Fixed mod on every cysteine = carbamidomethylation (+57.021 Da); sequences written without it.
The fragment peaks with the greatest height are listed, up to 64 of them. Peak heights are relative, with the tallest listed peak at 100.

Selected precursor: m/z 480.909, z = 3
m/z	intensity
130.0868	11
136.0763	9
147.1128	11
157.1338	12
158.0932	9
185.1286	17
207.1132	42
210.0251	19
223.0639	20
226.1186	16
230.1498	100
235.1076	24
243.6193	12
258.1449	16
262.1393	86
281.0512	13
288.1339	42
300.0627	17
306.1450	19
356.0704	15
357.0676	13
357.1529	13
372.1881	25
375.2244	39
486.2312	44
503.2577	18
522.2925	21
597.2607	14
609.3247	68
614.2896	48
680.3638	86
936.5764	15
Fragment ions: 147.1128 (y1+), 262.1393 (y2+), 375.2244 (y3+), 522.2925 (y4+), 609.3247 (y5+), 680.3638 (y6+), 258.1449 (b2+), 372.1881 (b3+), 486.2312 (b4+), 614.2896 (b5+), 130.0868 (y1-NH3+), 597.2607 (b5-NH3+), 230.1498 (a2+), 207.1132 (int(SF-CO)), 235.1076 (int(SF)), 288.1339 (int(FAS-H2O)), 306.1450 (int(FAS)), 357.1529 (int(NNQ))
Best hit: [+43.0058]-TLNNQFASFIDK
ID confidence: 90%
Modifications: carbamylation on the N-terminus | Elemental formula: C64H97N17O21 | Matched intensity: 78% | Observed mass: 1439.705 Da | Residues whose order the peaks leave open: T1-L2

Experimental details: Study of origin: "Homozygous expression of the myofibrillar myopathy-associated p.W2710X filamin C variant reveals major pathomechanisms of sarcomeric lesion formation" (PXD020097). Sample origin: Mus musculus. Sample details: material: soleus muscle fiber sarcoplasm, laser-microdissected; extract: tryptic digest. Protease for the digest: trypsin. The mass spectrometer was Q Exactive.